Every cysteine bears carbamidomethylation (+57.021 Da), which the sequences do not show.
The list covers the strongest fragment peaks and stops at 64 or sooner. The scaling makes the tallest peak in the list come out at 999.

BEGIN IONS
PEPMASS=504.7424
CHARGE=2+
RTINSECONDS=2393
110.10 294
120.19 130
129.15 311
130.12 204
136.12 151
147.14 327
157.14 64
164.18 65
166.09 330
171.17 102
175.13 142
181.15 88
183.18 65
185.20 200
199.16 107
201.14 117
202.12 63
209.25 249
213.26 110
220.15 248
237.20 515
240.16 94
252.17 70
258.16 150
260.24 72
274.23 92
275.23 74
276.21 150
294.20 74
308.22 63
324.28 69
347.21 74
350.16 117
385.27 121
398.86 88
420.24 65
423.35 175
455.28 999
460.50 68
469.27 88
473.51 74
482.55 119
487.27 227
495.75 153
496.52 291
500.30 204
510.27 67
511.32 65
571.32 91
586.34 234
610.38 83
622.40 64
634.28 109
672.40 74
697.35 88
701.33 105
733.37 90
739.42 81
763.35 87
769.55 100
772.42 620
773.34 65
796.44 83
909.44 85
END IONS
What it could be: {"VHADYFEK": "near certain, 99%"}
Elemental formula: C47H65N11O14; Monoisotopic mass: 1007.4712 Da; Backbone bonds with an ion: 5 of 7; Neutral mass: 1007.470 Da; Order not fixed by the main ion series: D4-F6
Explained peaks: 147.14: y1, 276.21: y2, 701.33: y5, 772.42: y6, 909.44: y7, 455.28: y7++, 237.20: b2, 308.22: b3, 733.37: b6, 129.15: y1-H2O, 258.16: y2-H2O, 209.25: a2, 423.35: y3 or b4, 586.34: y4 or b5, 495.75: precursor-H2O++, 110.10: H immonium, 120.19: F immonium, 136.12: Y immonium, 773.34: y6 13C

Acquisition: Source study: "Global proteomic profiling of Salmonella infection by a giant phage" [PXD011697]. This one is from Salmonella phage SPN3US. Recorded for this sample: material: cells; medium: M9CA medium with glucose. Proteins were digested with trypsin. MS/MS acquired on Orbitrap Fusion Lumos. Expect fragment mass errors of up to 0.5 m/z.